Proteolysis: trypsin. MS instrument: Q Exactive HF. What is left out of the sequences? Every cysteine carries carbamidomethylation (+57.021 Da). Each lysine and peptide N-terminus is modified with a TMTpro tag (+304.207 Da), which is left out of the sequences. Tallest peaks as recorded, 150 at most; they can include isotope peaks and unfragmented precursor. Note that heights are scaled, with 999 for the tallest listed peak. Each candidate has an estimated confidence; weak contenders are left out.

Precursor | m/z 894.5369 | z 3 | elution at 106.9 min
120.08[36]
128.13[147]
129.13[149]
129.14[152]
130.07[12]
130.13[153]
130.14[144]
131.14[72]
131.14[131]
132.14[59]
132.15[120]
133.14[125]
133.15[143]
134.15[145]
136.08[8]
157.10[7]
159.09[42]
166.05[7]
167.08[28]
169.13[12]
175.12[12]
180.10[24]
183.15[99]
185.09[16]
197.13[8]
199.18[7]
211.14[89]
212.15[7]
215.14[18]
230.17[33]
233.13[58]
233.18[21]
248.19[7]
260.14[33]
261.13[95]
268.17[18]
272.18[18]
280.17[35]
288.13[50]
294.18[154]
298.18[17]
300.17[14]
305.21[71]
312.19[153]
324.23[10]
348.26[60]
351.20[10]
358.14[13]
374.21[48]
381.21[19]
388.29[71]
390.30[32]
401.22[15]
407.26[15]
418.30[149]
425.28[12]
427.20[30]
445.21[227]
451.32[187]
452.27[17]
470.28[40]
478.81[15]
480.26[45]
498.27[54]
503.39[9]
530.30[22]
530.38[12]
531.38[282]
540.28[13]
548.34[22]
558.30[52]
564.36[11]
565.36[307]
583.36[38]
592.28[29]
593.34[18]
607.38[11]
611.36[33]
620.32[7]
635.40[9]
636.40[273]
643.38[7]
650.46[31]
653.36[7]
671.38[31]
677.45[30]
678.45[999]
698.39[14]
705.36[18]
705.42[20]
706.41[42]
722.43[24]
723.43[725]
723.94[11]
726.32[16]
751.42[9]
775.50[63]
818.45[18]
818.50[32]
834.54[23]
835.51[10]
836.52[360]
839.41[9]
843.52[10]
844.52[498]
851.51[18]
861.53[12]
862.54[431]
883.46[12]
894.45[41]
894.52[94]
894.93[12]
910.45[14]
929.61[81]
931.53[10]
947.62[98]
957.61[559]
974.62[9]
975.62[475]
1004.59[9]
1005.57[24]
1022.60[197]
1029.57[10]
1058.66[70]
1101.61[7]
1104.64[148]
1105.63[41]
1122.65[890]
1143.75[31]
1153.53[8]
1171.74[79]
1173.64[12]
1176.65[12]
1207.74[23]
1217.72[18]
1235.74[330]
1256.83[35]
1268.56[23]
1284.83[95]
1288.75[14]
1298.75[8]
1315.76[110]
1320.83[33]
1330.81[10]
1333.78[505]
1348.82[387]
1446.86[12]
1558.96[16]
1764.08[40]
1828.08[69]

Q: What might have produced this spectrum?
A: IIFPSIM[+15.9949]LLPLTWLSANK (0.99)

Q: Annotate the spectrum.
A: 451.32: y1, 565.36: y2, 636.40: y3, 723.43: y4, 836.52: y5, 1022.60: y6, 1333.78: y9, 1446.86: y10, 418.30: b1, 531.38: b2, 678.45: b3, 775.50: b4, 862.54: b5, 975.62: b6, 1122.65: b7, 1235.74: b8, 1348.82: b9, 1558.96: b11, 548.34: y2-NH3, 705.42: y4-H2O, 706.41: y4-NH3, 818.50: y5-H2O, 1004.59: y6-H2O, 1005.57: y6-NH3, 1105.63: y7-H2O, 1315.76: y9-H2O, 844.52: b5-H2O, 957.61: b6-H2O, 1058.66: b7-CH4SO, 1104.64: b7-H2O, 1171.74: b8-CH4SO, 1217.72: b8-H2O, 1284.83: b9-CH4SO, 1330.81: b9-H2O, 1828.08: b13-H2O, 390.30: a1, 503.39: a2, 650.46: a3, 834.54: a5, 947.62: a6, 1207.74: a8, 1320.83: a9, 157.10: int. PS-CO, 167.08: int. PS-H2O, 183.15: int. LP-CO, 185.09: int. PS, 197.13: int. LT-H2O, 211.14: int. LP, 215.14: int. LT, 233.13: int. IM[+15.9949]-CO, 260.14: int. TW-CO, 261.13: int. IM[+15.9949], 272.18: int. WL-CO, 280.17: int. PSI-H2O, 288.13: int. TW, 294.18: int. PLT-H2O, 298.18: int. PSI, 300.17: int. WL, 312.19: int. PLT, 324.23: int. LLP, 374.21: int. IM[+15.9949]L, 401.22: int. LTW, 425.28: int. LPLT, 445.21: int. PSIM[+15.9949], 498.27: int. PLTW, 558.30: int. PSIM[+15.9949]L, 611.36: int. PLTWL, 671.38: int. PSIM[+15.9949]LL, 698.39: int. PLTWLS, 120.08: immonium F, 159.09: immonium W, 305.21: intact tag, 128.13: reporter ion, 129.13: reporter ion, 129.14: reporter ion, 130.13: reporter ion, 130.14: reporter ion, 131.14: reporter ion, 131.14: reporter ion, 132.14: reporter ion, 132.15: reporter ion, 133.14: reporter ion, 133.15: reporter ion, 134.15: reporter ion, 212.15: int. LP isotope

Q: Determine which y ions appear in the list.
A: y1, y2, y3, y4, y5, y6, y9 and y10.